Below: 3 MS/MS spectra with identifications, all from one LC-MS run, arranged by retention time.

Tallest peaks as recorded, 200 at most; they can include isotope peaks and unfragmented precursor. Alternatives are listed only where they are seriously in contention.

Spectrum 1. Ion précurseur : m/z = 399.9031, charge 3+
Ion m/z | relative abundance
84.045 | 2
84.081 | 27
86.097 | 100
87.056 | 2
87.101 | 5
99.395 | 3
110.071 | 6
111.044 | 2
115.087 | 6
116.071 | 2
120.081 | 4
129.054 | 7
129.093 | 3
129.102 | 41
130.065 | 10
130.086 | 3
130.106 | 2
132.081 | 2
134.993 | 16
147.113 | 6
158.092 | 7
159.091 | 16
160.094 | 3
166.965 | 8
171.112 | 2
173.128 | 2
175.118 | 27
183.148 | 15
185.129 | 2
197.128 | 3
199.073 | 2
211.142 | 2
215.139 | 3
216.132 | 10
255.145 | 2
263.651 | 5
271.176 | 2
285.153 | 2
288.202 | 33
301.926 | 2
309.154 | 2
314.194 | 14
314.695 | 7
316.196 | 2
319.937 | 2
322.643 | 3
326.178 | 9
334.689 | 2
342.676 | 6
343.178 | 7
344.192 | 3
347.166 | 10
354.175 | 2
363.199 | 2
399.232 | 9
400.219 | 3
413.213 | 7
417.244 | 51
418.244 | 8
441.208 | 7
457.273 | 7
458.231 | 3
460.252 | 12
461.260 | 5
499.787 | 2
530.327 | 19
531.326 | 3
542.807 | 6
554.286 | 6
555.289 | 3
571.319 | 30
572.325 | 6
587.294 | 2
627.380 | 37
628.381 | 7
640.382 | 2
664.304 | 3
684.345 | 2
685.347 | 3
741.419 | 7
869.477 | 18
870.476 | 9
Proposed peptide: ISKGANPIEIR, probability 99%
Modified residues: none
Monoisotopic mass: 1196.6877 Da
Share of listed intensity explained: 67%
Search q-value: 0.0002
Matched peaks: 84.045 E-H2O immonium, 84.081 K-NH3 immonium, 86.097 L/I immonium, 87.056 N immonium, 87.101 L/I immonium 13C, 158.092 y1-NH3, 173.128 a2, 175.118 y1, 183.148 int PI-CO, 211.142 int PI, 216.132 int SK, 271.176 y2-NH3, 288.202 y2, 314.194 y5++, 314.695 y5++ 13C, 326.178 b7-NH3++, 334.689 b7++, 344.192 int SKGA, 399.232 y3-H2O, 417.244 y3, 418.244 y3 13C, 457.273 b5, 530.327 y4, 531.326 y4 13C, 542.807 y10++, 554.286 b6-NH3, 555.289 b6-NH3 13C, 571.319 b6, 572.325 b6 13C, 627.380 y5, 628.381 y5 13C, 741.419 y6, 869.477 y8, 870.476 y8 13C

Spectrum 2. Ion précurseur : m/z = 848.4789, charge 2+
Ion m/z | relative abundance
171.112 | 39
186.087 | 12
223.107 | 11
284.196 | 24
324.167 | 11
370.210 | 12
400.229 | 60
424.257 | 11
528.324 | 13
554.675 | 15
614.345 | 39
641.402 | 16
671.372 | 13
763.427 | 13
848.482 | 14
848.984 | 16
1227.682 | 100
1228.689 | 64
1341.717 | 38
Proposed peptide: VALANPDQFVLKPQR, probability 99%
Modified residues: none
Monoisotopic mass: 1694.9468 Da
Share of listed intensity explained: 91%
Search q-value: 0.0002
Matched peaks: 171.112 b2, 186.087 int AN, 284.196 b3, 370.210 int ALAN, 400.229 y3, 528.324 y4, 614.345 y10++, 641.402 y5, 671.372 y11++, 763.427 y13++, 848.482 p++, 848.984 p++ 13C, 1227.682 y10, 1228.689 y10 13C, 1341.717 y11

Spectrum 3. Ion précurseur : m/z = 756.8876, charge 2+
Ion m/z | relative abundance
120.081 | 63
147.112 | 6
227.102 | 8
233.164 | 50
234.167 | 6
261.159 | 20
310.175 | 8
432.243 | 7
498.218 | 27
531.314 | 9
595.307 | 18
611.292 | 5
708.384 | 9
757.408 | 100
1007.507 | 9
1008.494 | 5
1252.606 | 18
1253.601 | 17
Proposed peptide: FLGTSGQNIGDIYK, probability 90%
Modified residues: none
Monoisotopic mass: 1511.7620 Da
Share of listed intensity explained: 58%
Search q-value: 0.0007
Matched peaks: 120.081 F immonium, 147.112 y1, 233.164 a2, 234.167 a2 13C, 261.159 b2, 310.175 y2, 595.307 y5, 708.384 y6, 1007.507 y9, 1252.606 y12, 1253.601 y12 13C

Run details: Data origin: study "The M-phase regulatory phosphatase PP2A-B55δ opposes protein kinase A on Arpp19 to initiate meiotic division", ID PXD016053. The sample was sourced from Xenopus laevis. Proteins were proteolysed with trypsin. Mass spectrometer: Q Exactive Plus.